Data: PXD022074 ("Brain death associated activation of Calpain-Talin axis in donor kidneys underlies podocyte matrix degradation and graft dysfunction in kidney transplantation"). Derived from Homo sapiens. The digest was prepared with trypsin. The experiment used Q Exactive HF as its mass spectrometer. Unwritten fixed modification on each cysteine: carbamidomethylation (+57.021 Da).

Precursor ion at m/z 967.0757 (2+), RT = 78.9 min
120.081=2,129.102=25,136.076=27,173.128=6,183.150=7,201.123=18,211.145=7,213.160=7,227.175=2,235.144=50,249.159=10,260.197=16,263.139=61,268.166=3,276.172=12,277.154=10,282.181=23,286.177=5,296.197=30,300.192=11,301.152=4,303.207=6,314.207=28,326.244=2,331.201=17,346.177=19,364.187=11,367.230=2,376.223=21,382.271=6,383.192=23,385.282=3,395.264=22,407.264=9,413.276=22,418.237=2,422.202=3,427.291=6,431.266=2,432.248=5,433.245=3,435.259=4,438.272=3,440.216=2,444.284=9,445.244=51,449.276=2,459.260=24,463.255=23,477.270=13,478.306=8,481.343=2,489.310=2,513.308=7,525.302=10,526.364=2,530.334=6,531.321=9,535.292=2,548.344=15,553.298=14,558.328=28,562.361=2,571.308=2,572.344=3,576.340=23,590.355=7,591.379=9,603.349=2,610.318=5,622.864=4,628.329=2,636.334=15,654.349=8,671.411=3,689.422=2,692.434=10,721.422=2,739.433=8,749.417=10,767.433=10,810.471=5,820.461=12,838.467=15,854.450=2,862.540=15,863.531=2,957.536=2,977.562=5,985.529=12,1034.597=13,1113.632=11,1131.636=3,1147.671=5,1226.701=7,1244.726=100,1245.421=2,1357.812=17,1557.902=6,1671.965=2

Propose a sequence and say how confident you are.
VYISLLPLGDGLTLAFKI - 99%

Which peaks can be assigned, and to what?
120.081 immonium F, 136.076 immonium Y, 173.128 IS-28 internal, 183.150 LP-28 internal, 201.123 IS internal, 211.145 LP internal, 227.175 LL internal, 235.144 a(2), 249.159 YI-28 internal, 260.197 y(2), 263.139 b(2), 268.166 PLG internal, 276.172 FK internal, 277.154 YI internal, 286.177 TLA internal, 296.197 ISL-18 internal, 314.207 ISL internal, 346.177 YIS-18 internal, 364.187 YIS internal, 376.223 b(3), 383.192 PLGD internal, 407.264 y(3), 427.291 ISLL internal, 433.245 TLAF internal, 435.259 a(4), 440.216 PLGDG internal, 445.244 b(4)-18, 463.255 b(4), 477.270 YISL internal, 478.306 y(4), 548.344 a(5), 553.298 PLGDGL internal, 558.328 b(5)-18, 576.340 b(5), 622.864 y(12)^2, 671.411 b(6)-18, 689.422 b(6), 692.434 y(6), 862.540 y(8), 977.562 y(9), 1034.597 y(10), 1147.671 y(11), 1226.701 y(12)-18, 1244.726 y(12), 1357.812 y(13)

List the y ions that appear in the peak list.
y2, y3, y4, y6, y8, y9, y10, y11, y12 and y13.

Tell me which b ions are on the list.
b2, b3, b4, b5 and b6.

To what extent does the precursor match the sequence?
The calculated m/z comes out at 967.0741, for an error of +1.7 ppm.

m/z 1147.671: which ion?
The signal at m/z 1147.671 is annotated y(11): the last 11 residues (LGDGLTLAFKI), charge 1+.